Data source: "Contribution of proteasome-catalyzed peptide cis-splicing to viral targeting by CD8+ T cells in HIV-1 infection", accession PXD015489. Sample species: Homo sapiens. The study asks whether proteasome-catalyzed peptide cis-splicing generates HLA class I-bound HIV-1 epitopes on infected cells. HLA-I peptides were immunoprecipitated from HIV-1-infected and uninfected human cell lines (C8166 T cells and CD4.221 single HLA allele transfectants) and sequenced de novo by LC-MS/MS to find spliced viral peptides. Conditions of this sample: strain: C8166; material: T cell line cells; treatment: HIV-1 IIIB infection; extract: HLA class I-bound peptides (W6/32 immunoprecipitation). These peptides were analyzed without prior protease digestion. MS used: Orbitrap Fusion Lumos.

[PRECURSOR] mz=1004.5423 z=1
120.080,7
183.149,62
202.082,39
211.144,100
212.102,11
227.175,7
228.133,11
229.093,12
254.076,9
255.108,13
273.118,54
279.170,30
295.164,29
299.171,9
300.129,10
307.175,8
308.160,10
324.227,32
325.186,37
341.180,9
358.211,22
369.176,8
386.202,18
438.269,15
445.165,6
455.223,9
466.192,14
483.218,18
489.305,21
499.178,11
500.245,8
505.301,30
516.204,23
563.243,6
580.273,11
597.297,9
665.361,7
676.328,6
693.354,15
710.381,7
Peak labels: {"b(2)": 202.082, "b(3)": 273.118, "y(2)": 295.164, "int. ALN": 299.171, "int. PIL": 324.227, "int. LNP": 325.186, "b(4)-NH3": 369.176, "b(4)": 386.202, "int. LNPI": 438.269, "b(5)-NH3": 483.218, "b(5)": 500.245, "y(4)": 505.301, "b(6)-NH3": 580.273, "b(6)": 597.297, "b(7)-NH3": 693.354, "b(7)": 710.381}
Call: NSALNPILY
Confidence in the match: 35%
Runners-up: NSALNPLLY, 30%; NSAINPLIY, 30%
Leucine and isoleucine cannot be told apart here.
Observed mass: 1003.535 Da